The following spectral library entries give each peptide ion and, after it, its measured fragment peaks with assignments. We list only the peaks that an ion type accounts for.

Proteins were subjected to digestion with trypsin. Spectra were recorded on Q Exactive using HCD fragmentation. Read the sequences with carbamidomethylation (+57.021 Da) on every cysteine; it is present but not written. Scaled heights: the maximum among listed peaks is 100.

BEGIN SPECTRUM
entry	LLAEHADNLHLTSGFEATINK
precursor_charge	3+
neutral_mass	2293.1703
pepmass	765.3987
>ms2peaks
110.072[100.0] "imm. H" | 1067.538[56.8] "y10" | 199.181[52.7] "a2" | 977.509[50.8] "b9" |
261.156[49.6] "y2" | 227.176[42.9] "b2" | 557.786[42.0] "b10++" | 129.103[37.3] "y1-H2O" |
120.081[31.2] "imm. F" | 147.113[30.7] "y1" | 1180.632[29.1] "y11" | 934.468[25.3] "y17++" |
966.484[23.8] "y9" | 875.438[22.2] "b16++ isotope" | 1034.506[22.0] "y19++" | 951.979[21.6] "b18-H2O++" |
866.441[19.9] "y16++ isotope" | 690.013[18.6] "y19+++" | 999.497[16.7] "y18++ isotope" | 298.214[15.7] "b3" |
614.325[14.5] "b11++" | 664.845[14.5] "b12++" | 728.368[14.4] "b14-NH3++" | 910.459[13.9] "b17++" |
244.130[13.5] "y2-NH3" | 865.943[13.4] "y16++" | 874.937[13.3] "b16++" | 727.705[13.0] "y20+++" |
879.461[12.7] "y8" | 864.424[12.7] "b8" | 130.087[11.0] "y1-NH3" | 659.350[10.8] "y12++" |
759.389[10.4] "precursor-H2O+++" | 564.316[10.1] "b5" | 998.995[9.7] "y18++"
END SPECTRUM
Match probability: 99%

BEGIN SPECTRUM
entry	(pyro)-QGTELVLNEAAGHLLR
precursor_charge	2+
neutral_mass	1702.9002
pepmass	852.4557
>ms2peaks
1093.611[100.0] "y10" | 512.236[92.5] "b5" | 399.152[76.1] "b4" | 980.527[74.3] "y9" |
175.120[50.2] "y1" | 381.143[45.3] "b4-H2O" | 110.072[37.7] "imm. H" | 1192.689[36.8] "y11" |
611.305[32.6] "b6" | 737.442[29.2] "y7" | 494.226[25.9] "b5-H2O" | 102.055[25.1] "imm. E" |
666.404[23.8] "y6" | 101.072[20.3] "imm. Q" | 484.239[18.8] "a5" | 595.370[11.3] "y5" |
866.489[10.6] "y8" | 288.203[10.0] "y2" | 547.312[9.1] "y10++"
END SPECTRUM
Match probability: 99%

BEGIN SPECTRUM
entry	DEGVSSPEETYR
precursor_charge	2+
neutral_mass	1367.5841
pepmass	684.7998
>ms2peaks
968.433[100.0] "y8" | 302.099[67.9] "b3" | 794.369[42.3] "y6" | 245.077[40.6] "b2" |
881.403[27.6] "y7" | 217.082[24.2] "a2" | 129.103[20.9] "int(GV-CO)" | 1124.528[18.9] "y10" |
373.174[14.7] "a4" | 244.129[11.4] "int(GVS)" | 175.119[8.6] "y1" | 397.686[8.5] "y6++" |
401.167[6.6] "b4" | 1067.497[6.5] "y9" | 568.275[5.6] "y4" | 102.056[4.7] "imm. E" |
136.076[4.6] "imm. Y" | 187.072[2.6] "int(EG)" | 439.232[2.6] "y3" | 157.097[2.4] "int(GV)" |
950.419[2.3] "y8-H2O" | 284.089[2.1] "b3-H2O" | 863.383[2.1] "y7-H2O" | 227.102[2.0] "int(PE)" |
226.119[1.9] "int(GVS-H2O)" | 697.308[1.6] "y5" | 227.066[1.6] "b2-H2O" | 338.184[1.6] "y2"
END SPECTRUM
Match probability: 99%

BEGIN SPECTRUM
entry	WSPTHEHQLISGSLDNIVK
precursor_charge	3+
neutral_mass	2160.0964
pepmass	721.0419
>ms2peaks
932.506[100.0] "y9" | 159.092[60.0] "imm. W" | 944.504[47.5] "y17++" | 845.473[40.8] "y8" |
502.223[40.6] "b8++" | 493.711[39.5] "b8-NH3++" | 1045.592[33.0] "y10" | 110.072[28.3] "imm. H" |
274.119[27.5] "b2" | 558.767[26.7] "b9++" | 129.102[21.3] "y1-H2O" | 147.113[20.5] "y1" |
246.124[18.5] "a2" | 101.071[17.2] "imm. Q" | 988.018[16.2] "y18++" | 550.251[16.2] "b9-NH3++" |
200.140[15.8] "int(NI-CO)" | 473.307[14.6] "y4" | 246.183[14.4] "y2" | 730.323[13.7] "int(PTHEHQ)" |
228.135[12.2] "int(NI)" | 687.333[11.8] "b12++" | 130.087[11.7] "y1-NH3" | 1158.690[11.6] "y11" |
201.123[8.4] "int(IS)" | 935.989[8.3] "y17-NH3++"
END SPECTRUM
Match probability: 99%